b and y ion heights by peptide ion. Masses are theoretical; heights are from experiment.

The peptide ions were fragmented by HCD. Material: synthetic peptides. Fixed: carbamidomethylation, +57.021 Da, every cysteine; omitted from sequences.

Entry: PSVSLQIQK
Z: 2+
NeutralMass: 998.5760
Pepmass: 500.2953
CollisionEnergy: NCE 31
# ProductMz,Height,assignment
147.113,289,y1+
185.092,873,b2+
275.171,275,y2+
284.160,186,b3+
315.203,11,y5++
371.193,132,b4+
388.255,280,y3+
408.253,9,y7++
484.277,79,b5+
516.314,183,y4+
612.335,214,b6+
629.398,192,y5+
716.430,833,y6+
725.419,81,b7+
815.499,635,y7+
853.478,31,b8+
902.531,999,y8+

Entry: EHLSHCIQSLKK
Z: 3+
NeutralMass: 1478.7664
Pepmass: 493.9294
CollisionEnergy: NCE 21
# ProductMz,Height,assignment
147.113,203,y1+
267.109,280,b2+
275.208,27,y2+
302.646,24,b5++
380.193,88,b3+
382.661,124,b6++
438.752,232,y7++
439.203,116,b7++
475.324,72,y4+
503.232,99,b8++
507.282,86,y8++
546.748,70,b9++
550.798,269,y9++
603.382,153,y5+
607.340,999,y10++
667.338,173,b11++
716.466,91,y6+
876.497,31,y7+
1205.573,24,b10+

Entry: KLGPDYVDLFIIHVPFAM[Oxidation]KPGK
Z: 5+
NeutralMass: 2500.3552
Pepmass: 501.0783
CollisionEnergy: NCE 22
# ProductMz,Height,assignment
299.208,32,b3+
324.181,25,y6++
337.679,21,b6++
387.213,41,b7++
414.234,38,y11+++
444.727,75,b8++
446.241,129,y8++
451.929,45,y12+++
495.776,33,y9++
500.951,999,y13+++
511.287,390,b5+
538.646,222,y14+++
564.305,94,y10++
576.988,886,y15+++
610.011,178,y16+++
620.847,257,y11++
664.366,31,y17+++
674.351,906,b6+
677.389,343,y12++
750.923,670,y13++
773.419,67,b7+
807.465,75,y14++
864.979,66,y15++
888.446,112,b8+
891.476,105,y8+